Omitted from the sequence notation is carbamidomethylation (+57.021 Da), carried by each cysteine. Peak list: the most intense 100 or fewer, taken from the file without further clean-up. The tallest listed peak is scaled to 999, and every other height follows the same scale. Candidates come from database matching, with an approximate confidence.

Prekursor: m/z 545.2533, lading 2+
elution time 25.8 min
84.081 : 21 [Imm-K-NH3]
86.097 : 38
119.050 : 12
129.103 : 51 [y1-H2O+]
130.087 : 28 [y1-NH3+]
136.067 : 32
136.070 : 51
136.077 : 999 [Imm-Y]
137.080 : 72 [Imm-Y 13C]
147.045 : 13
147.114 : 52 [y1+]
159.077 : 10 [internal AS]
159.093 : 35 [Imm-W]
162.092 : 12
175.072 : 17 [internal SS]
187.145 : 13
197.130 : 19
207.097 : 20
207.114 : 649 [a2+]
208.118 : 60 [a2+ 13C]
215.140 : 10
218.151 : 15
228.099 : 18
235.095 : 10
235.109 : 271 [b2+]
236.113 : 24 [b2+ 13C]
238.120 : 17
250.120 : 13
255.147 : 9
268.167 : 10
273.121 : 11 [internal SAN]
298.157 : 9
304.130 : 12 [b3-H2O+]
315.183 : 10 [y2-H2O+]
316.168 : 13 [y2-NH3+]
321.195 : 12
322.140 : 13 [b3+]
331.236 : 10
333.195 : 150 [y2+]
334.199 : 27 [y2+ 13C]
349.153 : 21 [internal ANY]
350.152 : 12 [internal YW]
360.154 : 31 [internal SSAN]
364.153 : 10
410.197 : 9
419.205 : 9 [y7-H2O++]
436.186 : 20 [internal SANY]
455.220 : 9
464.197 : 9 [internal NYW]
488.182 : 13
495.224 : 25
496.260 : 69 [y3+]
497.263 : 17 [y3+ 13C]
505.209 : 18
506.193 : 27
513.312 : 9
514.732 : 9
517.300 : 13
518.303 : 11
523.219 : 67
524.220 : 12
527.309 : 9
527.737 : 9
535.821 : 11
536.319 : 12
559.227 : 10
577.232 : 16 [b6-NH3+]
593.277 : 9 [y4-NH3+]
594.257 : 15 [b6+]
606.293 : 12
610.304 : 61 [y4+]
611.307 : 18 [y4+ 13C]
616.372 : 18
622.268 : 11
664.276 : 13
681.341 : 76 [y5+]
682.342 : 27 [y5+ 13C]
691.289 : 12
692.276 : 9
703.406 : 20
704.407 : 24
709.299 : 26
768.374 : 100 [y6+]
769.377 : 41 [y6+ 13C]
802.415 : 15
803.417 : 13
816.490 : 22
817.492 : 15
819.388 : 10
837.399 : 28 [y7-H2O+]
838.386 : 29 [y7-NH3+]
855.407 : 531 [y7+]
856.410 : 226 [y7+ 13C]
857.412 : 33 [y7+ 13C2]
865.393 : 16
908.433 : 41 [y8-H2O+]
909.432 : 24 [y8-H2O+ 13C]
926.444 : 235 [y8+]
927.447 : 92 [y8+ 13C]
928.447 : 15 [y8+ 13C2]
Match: YASSANYWK
Conf.: 99%
Modifications: none; Elemental formula: C51H68N12O15; Monoisotopic mass: 1088.4927 Da; Explained intensity: 83%; Bonds covered: 8 of 8; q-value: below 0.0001; Observed mass: 1088.492 Da

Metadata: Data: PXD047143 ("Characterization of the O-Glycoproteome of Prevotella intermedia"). The sample under study is from Prevotella intermedia ATCC 25611 = DSM 20706. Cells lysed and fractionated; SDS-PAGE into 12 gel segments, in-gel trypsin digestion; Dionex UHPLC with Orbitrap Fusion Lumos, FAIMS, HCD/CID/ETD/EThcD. Conditions of this sample: strain: ATCC 25611. The digest was prepared with trypsin. Measured on Orbitrap Fusion Lumos.